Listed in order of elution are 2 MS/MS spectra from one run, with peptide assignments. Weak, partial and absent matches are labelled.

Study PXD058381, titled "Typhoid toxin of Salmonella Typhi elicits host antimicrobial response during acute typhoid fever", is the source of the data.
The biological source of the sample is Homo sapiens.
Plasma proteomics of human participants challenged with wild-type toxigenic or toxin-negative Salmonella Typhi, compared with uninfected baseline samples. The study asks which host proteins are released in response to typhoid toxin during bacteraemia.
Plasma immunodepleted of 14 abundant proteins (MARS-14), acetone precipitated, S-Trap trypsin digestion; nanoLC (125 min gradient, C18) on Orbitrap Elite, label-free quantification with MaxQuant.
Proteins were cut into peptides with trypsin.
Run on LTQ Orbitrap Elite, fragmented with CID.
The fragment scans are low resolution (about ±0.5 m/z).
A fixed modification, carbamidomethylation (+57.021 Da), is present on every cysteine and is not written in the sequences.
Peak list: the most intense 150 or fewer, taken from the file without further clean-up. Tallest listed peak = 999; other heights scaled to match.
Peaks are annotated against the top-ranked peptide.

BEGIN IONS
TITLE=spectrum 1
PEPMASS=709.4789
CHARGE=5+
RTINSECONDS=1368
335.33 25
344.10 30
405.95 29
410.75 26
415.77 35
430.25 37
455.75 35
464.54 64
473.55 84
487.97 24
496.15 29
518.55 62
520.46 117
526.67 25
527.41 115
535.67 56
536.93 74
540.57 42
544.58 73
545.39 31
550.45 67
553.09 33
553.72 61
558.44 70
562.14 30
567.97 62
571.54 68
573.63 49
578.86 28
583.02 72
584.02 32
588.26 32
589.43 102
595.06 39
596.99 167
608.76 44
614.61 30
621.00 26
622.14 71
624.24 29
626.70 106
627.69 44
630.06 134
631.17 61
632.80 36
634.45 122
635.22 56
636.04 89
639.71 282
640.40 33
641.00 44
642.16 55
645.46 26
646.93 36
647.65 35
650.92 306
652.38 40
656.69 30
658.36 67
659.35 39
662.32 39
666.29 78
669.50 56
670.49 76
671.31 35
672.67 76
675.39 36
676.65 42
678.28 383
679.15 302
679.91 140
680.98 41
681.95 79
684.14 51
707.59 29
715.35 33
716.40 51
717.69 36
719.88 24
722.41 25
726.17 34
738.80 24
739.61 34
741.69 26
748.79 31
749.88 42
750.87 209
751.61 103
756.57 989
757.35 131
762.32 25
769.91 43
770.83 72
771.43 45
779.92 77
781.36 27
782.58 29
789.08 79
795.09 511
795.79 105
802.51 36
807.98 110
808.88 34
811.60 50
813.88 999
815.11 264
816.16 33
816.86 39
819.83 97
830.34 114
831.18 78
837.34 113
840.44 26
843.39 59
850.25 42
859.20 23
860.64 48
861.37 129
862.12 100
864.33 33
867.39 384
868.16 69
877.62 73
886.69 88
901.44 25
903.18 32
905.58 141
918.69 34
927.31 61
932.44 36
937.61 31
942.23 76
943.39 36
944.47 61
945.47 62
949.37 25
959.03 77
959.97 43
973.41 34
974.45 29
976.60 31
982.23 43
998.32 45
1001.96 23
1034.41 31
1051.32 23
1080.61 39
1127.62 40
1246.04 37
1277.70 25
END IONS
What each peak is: 837.34 is y13++, 596.99 is y14+++, 678.28 is y16+++, 795.09 is y19+++, 867.39 is y21+++, 905.58 is y22+++, 430.25 is b3, 716.40 is b6, 830.34 is b7, 945.47 is b8, 473.55 is b8++, 639.71 is b11++, 527.41 is y8++ or b4-NH3, 756.57 is y18+++ or b13++, 813.88 is b14++ or y20+++, 831.18 is b7 isotope
Candidate: LRCNGDNDCGDFSDEDDCESEPRPPCRDR
Posterior probability: 99%
Runners-up: none in contention
Formula: C135H207N47O58S4 | Calculated mass: 3542.3576 Da | Precursor error: +0.1 ppm | Explained intensity: 37%

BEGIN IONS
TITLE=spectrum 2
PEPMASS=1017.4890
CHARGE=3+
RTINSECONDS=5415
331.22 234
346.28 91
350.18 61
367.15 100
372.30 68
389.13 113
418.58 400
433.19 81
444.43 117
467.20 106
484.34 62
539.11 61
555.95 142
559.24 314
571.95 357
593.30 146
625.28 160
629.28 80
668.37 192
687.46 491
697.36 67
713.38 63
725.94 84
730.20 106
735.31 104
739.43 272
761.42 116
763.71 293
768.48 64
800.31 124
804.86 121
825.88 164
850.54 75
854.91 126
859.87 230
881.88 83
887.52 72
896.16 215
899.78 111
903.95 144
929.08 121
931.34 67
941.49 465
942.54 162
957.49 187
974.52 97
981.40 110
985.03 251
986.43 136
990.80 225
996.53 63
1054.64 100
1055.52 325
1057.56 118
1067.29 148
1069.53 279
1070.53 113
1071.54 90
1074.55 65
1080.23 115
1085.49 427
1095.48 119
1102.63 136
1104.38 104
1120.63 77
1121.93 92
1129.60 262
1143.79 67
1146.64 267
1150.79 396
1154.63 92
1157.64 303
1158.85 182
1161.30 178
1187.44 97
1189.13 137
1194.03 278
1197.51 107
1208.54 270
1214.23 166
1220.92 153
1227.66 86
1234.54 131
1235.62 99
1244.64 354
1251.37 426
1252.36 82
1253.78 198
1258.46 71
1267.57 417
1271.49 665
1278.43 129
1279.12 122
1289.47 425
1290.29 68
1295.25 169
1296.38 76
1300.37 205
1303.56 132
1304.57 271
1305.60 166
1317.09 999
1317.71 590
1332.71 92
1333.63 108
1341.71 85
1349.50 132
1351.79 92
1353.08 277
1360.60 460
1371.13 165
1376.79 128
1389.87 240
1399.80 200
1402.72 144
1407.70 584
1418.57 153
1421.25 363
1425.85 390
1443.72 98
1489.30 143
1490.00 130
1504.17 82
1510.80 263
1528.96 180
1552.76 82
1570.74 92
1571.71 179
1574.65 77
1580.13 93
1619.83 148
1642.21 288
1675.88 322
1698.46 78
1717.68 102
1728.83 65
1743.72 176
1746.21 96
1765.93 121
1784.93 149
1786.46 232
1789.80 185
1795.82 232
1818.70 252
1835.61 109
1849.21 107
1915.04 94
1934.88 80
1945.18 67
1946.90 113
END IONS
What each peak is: none made
Candidate: unidentified